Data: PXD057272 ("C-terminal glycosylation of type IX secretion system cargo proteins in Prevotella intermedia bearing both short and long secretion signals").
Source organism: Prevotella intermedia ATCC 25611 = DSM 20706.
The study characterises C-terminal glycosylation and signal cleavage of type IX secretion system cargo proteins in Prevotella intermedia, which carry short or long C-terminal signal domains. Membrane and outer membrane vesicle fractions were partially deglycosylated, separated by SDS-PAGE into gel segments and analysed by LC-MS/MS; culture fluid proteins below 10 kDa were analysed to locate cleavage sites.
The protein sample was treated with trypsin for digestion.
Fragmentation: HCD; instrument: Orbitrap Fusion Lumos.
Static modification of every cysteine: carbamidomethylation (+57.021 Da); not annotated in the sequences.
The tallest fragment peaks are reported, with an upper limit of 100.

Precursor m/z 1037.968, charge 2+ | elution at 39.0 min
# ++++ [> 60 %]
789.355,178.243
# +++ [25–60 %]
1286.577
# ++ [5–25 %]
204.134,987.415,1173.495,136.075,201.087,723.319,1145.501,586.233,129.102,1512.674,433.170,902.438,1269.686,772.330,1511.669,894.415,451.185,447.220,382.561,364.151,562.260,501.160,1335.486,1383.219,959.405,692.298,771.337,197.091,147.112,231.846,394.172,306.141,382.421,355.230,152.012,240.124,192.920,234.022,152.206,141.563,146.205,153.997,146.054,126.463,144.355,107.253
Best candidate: AEYSIDGGGHWLPMNNEGK
Reliability: almost certain
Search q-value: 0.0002
Residues whose order the peaks leave open: A1-E2, D6-H10, M14-N15, N16-E17
Fragment ions: 147.112 is y1 +K | 204.134 is y2 +G | 447.220 is y4 +NE | 692.298 is y6 +MN | 789.355 is y7 +P | 902.438 is y8 +L | 1511.669 is y14 | 201.087 is b2 +AE | 364.151 is b3 +Y | 451.185 is b4 +S | 987.415 is b10 | 1173.495 is b11 +W | 1286.577 is b12 +L | 129.102 is y1-H2O | 771.337 is y7-H2O | 772.330 is y7-NH3 | 433.170 is b4-H2O | 1145.501 is a11 | 136.075 is imm Y | 1512.674 is y14 isotope